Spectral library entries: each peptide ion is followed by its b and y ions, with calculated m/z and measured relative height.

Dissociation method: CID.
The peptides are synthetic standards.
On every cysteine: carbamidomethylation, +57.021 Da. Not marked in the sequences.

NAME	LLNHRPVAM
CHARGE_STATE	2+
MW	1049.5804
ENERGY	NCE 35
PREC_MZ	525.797
# m/z,intensity %,Ion
150.058,1,y1
221.095,4,y2
227.175,15,b2
287.163,3,y5^2
317.693,3,b5^2
320.164,1,y3
341.218,6,b3
355.692,8,y6^2
366.219,7,b6^2
412.713,86,y7^2
415.753,43,b7^2
417.217,33,y4
451.272,100,b8^2
469.255,35,y8^2
478.277,15,b4
573.318,31,y5
634.378,25,b5
710.377,31,y6
824.420,40,y7
830.500,3,b7
901.537,12,b8
937.504,3,y8
//

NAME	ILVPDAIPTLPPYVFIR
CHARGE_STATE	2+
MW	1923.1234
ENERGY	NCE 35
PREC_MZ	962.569
# m/z,intensity %,Ion
288.203,1,y2
326.244,1,b3
423.297,1,b4
435.271,1,y3
502.800,1,y8^2
534.340,1,y4
538.324,1,b5
601.850,1,y10^2
609.361,8,b6
658.392,1,y11^2
697.403,1,y5
722.445,32,b7
751.424,1,y13^2
794.456,1,y6
819.497,1,b8
891.509,40,y7
920.545,1,b9
1004.593,2,y8
1033.629,18,b10
1105.641,1,y9
1130.682,1,b11
1202.693,100,y10
1227.735,1,b12
1315.777,6,y11
1386.814,1,y12
1390.798,1,b13
1489.866,1,b14
1501.841,1,y13
1598.894,4,y14
1636.935,1,b15
1697.963,1,y15
1750.019,1,b16
//

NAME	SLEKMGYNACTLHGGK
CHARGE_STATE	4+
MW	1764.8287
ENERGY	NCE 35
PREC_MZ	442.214
# m/z,intensity %,Ion
131.081,1,y3^2
147.113,1,y1
171.104,1,y5^3
201.123,8,b2
204.134,1,y2
256.153,1,y5^2
258.131,1,y7^3
261.156,1,y3
281.810,1,y8^3
295.154,1,b5^2
306.677,1,y6^2
319.824,1,y9^3
330.166,1,b3
374.178,1,y10^3
386.692,3,y7^2
393.185,1,y11^3
398.215,2,y4
405.197,1,b7^2
422.211,5,y8^2
436.866,1,y12^3
458.261,1,b4
462.218,1,b8^2
479.232,6,y9^2
479.564,6,y13^3
502.567,1,b13^3
511.299,2,y5
521.575,1,b14^3
522.578,100,y14^3
540.582,1,b15^3
560.273,4,y15^3
560.764,2,y10^2
577.752,1,b10^2
589.275,3,y11^2
589.301,3,b5
612.346,1,y6
628.276,1,b11^2
646.323,1,b6
654.795,3,y12^2
684.818,1,b12^2
753.347,1,b13^2
772.377,1,y7
783.364,1,y14^2
809.386,1,b7
810.369,1,b15^2
843.414,1,y8
923.429,1,b8
1177.542,1,y11
//

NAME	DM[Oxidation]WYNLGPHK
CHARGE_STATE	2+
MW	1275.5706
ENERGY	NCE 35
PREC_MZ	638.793
# m/z,intensity %,Ion
263.070,32,b2
276.169,1,y5^2
284.172,7,y2
333.190,1,y6^2
381.224,25,y3
414.722,1,y7^2
438.246,58,y4
449.149,30,b3
507.761,27,y8^2
551.330,26,y5
565.740,3,b9^2
581.279,79,y9^2
612.212,16,b4
665.373,51,y6
726.255,7,b5
828.436,73,y7
839.339,35,b6
896.361,11,b7
993.413,1,b8
1014.516,100,y8
1130.472,24,b9
//

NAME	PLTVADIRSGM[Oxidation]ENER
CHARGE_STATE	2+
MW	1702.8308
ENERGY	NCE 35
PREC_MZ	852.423
# m/z,intensity %,Ion
304.162,1,y2
312.192,3,b3
411.260,3,b4
418.204,11,y3
477.274,2,b9^2
482.297,5,b5
497.722,4,y8^2
547.247,5,y4
554.264,100,y9^2
579.303,13,b11^2
597.324,52,b6
611.778,2,y10^2
643.824,2,b12^2
647.296,3,y11^2
694.282,4,y5
710.408,2,b7
747.354,8,y13^2
751.304,5,y6
765.367,6,b14^2
803.896,10,y14^2
838.336,11,y7
866.509,7,b8
953.541,5,b9
994.437,4,y8
1010.563,3,b10
1107.521,45,y9
1157.598,3,b11
1222.548,5,y10
1286.641,8,b12
1392.654,1,y12
1400.684,2,b13
1529.726,9,b14
//

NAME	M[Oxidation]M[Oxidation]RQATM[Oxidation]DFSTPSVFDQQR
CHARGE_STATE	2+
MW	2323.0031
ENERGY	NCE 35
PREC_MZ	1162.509
# m/z,intensity %,Ion
431.236,53,y3
451.179,1,b3
539.270,1,y9^2
546.263,2,y4
580.730,1,b9^2
624.246,1,b10^2
650.275,1,b5
656.320,1,y11^2
674.770,1,b11^2
693.331,3,y5
751.323,1,b6
766.813,1,b13^2
787.351,1,y13^2
792.400,1,y6
816.347,1,b14^2
837.875,1,y14^2
873.394,1,y15^2
879.432,1,y7
889.881,2,b15^2
898.358,1,b7
937.423,1,y16^2
976.485,13,y8
1011.424,1,b17^2
1013.385,52,b8
1015.473,17,y17^2
1075.453,1,b18^2
1077.532,24,y9
1088.991,6,y18^2
1164.564,1,y10
1247.485,1,b10
1311.633,100,y11
1348.533,3,b11
1426.660,2,y12
1445.586,1,b12
1532.618,1,b13
1573.695,1,y13
1745.780,1,y15
1778.755,1,b15
1893.782,9,b16
//

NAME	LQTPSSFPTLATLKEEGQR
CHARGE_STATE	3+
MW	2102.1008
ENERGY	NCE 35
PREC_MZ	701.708
# m/z,intensity %,Ion
242.150,6,b2
245.124,1,y4^2
303.178,1,y2
343.198,7,b3
360.199,1,y3
430.235,1,y7^2
440.250,2,b4
480.759,1,y8^2
489.242,6,y4
516.278,1,y9^2
527.282,1,b5
614.314,1,b6
618.284,1,y5
623.344,1,y11^2
671.870,3,y12^2
743.419,1,b14^2
745.404,2,y13^2
746.379,1,y6
761.383,1,b7
788.920,2,y14^2
807.940,1,b15^2
832.436,7,y15^2
858.436,1,b8
859.463,1,y7
872.462,2,b16^2
880.963,100,y16^2
900.973,1,b17^2
931.486,85,y17^2
960.511,1,y8
965.002,1,b18^2
995.516,1,y18^2
1031.548,1,y9
1072.567,1,b10
1143.604,1,b11
1144.632,1,y10
1244.652,1,b12
1342.733,1,y12
1489.801,1,y13
//

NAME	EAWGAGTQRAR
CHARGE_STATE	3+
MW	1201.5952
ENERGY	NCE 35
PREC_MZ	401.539
# m/z,intensity %,Ion
175.119,1,y1
201.087,3,b2
246.156,1,y2
265.662,2,y4^2
316.185,5,y5^2
344.696,100,y6^2
380.215,24,y7^2
387.166,2,b3
408.725,87,y8^2
444.188,1,b4
501.765,22,y9^2
514.749,1,b10^2
515.225,1,b5
530.316,1,y4
537.284,2,y10^2
572.246,1,b6
673.294,1,b7
688.385,1,y6
801.353,1,b8
//

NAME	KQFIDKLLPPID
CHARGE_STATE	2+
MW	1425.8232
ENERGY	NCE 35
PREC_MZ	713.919
# m/z,intensity %,Ion
247.129,1,y2
257.161,1,b2
344.182,9,y3
398.252,1,y7^2
404.229,1,b3
437.263,1,b7^2
441.234,100,y4
493.805,1,b8^2
512.308,1,y9^2
517.313,3,b4
542.332,2,b9^2
554.318,3,y5
590.858,8,b10^2
632.340,5,b5
647.400,48,b11^2
649.871,2,y11^2
667.403,1,y6
760.435,3,b6
795.497,4,y7
873.519,5,b7
910.524,5,y8
986.603,94,b8
1023.608,4,y9
1083.656,6,b9
1170.677,8,y10
1180.709,1,b10
1293.793,1,b11
1298.735,3,y11
//

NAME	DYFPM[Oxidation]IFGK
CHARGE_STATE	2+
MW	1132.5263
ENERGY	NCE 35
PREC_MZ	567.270
# m/z,intensity %,Ion
204.134,2,y2
279.098,36,b2
306.165,1,y5^2
351.203,6,y3
354.691,5,y6^2
426.166,36,b3
428.225,35,y7^2
464.287,2,y4
509.757,6,y8^2
523.219,8,b4
611.322,1,y5
670.254,1,b5
708.375,100,y6
783.338,5,b6
855.443,60,y7
930.407,7,b7
987.428,3,b8
1018.507,1,y8
//

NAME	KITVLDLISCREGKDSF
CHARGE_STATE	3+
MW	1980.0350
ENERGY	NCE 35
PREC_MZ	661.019
# m/z,intensity %,Ion
242.186,2,b2
253.118,1,y2
277.134,1,y5^2
278.197,1,b5^2
341.656,1,y6^2
343.234,1,b3
368.145,1,y3
392.252,1,b7^2
419.706,1,y7^2
442.302,1,b4
448.794,1,b8^2
492.310,1,b9^2
496.240,1,y4
499.722,2,y8^2
543.238,5,y9^2
553.262,3,y5
555.386,2,b5
599.780,6,y10^2
650.376,2,b11^2
656.322,1,y11^2
670.413,4,b6
682.304,1,y6
713.835,7,y12^2
714.898,3,b12^2
743.408,2,b13^2
770.377,15,y13^2
783.497,10,b7
807.456,5,b14^2
819.911,10,y14^2
838.405,1,y7
864.969,8,b15^2
870.435,100,y15^2
896.582,2,b8
908.485,2,b16^2
926.977,69,y16^2
983.614,1,b9
998.436,2,y8
1085.468,7,y9
1198.552,1,y10
1311.636,1,y11
1426.663,1,y12
1428.788,1,b12
1485.809,1,b13
1539.747,1,y13
//